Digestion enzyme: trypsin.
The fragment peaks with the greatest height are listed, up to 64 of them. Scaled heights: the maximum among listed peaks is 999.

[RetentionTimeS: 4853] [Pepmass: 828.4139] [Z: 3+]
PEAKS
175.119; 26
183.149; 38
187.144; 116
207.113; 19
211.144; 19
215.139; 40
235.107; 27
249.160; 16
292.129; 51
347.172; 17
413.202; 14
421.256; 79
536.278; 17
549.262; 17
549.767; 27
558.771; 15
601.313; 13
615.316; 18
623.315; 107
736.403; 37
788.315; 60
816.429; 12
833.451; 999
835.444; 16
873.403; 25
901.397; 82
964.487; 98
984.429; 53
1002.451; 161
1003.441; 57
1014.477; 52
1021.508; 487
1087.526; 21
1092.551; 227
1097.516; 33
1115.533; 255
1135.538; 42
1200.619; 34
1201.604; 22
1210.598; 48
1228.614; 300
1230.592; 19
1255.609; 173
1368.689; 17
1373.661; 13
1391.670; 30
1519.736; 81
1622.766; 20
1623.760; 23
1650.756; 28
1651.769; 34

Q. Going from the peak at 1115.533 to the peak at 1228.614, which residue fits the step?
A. With a residue mass of 113.084, leucine or isoleucine (L/I) matches the gap of 113.081.

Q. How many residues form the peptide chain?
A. Residues: 22.

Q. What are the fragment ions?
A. 833.451 (y7), 1021.508 (y9), 1228.614 (b11), 1115.533 (b10), 1092.551 (y10), 1255.609 (y11), 1002.451 (b9), 187.144 (a2), 623.315 (y5), 964.487 (y8), 1519.736 (b14), 421.256 (y3), 984.429 (b9-18), 292.129 (internal YAG), 1210.598 (b11-18), 215.139 (b2), 183.149 (internal PI-28), 736.403 (y6), 1651.769 (b15 13C), 1200.619 (a11), 1097.516 (b10-18), 1391.670 (b12), 1650.756 (b15), 235.107 (internal YA), 175.119 (y1), 873.403 (b8), 211.144 (internal PI), 207.113 (internal YA-28), 536.278 (y4), 549.262 (b10-18(2+)), 1368.689 (y12), 413.202 (internal PISD), 1373.661 (b12-18), 816.429 (y7-17)

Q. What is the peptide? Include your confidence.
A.
  TISDDRGQELLYAGMPISDVFR: near certain

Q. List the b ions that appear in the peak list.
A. b2, b8, b9, b10, b11, b12, b14 and b15.

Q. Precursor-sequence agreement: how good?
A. Theoretical m/z = 828.4127, thus error = +1.5 ppm.

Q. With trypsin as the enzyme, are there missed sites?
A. Missed after R6; count 1.